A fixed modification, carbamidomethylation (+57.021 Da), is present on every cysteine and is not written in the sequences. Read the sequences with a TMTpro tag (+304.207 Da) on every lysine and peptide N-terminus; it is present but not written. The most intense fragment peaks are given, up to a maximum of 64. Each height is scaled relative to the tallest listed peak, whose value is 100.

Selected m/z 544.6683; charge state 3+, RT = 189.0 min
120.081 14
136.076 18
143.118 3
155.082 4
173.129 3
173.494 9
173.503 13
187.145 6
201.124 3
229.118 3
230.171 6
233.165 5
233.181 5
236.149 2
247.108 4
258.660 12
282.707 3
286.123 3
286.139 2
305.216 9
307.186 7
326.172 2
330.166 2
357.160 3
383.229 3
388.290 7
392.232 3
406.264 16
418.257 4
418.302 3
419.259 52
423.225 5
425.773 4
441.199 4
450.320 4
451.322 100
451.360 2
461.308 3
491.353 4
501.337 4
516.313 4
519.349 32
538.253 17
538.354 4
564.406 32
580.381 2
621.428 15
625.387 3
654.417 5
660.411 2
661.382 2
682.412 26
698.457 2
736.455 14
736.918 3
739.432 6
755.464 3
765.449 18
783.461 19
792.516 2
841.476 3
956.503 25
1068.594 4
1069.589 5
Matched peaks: 451.322 is y1 +K | 564.406 is y2 +L | 282.707 is y2 2+ | 621.428 is y3 +G | 736.455 is y4 +D | 406.264 is b1 +T | 519.349 is b2 +I | 682.412 is b3 +Y | 783.461 is b4 +T | 1068.594 is b7 +IDG | 501.337 is b2-H2O | 765.449 is b4-H2O | 491.353 is a2 | 654.417 is a3 | 755.464 is a4 | 201.124 is int ID-CO | 229.118 is int ID | 286.139 is int IDG | 330.166 is int TID | 136.076 is immonium Y | 305.216 is cleaved tag
Top candidate: TIYTIDGLK (99%)
PTMs: only the fixed ones
Molecular formula: C63[13C]14H128N12[15N]4O21
Calculated monoisotopic mass: 1630.9791 Da
Backbone bonds with an ion: 8 of 8
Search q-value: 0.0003
Source protein: Serine/threonine-protein kinase DCLK1 (Dclk1, Q9JLM8)
Protein's organism: Mus musculus
Neutral mass: 1630.983 Da
Probably mixed in: NPPIDDLIK, charge 3, m/z 545.00; its peaks: 516.313 is b2 | 792.516 is y4 | 841.476 is b5 | 956.503 is b6 | 1069.589 is b7

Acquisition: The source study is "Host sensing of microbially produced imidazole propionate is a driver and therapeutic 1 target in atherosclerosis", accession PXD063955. Sample from Mus musculus. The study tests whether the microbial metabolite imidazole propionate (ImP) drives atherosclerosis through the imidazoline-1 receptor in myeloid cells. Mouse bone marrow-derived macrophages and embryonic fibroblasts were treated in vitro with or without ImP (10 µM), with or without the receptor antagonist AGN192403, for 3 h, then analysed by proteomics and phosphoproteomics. Protease for the digest: trypsin. Instrument and fragmentation method: Orbitrap Fusion, HCD.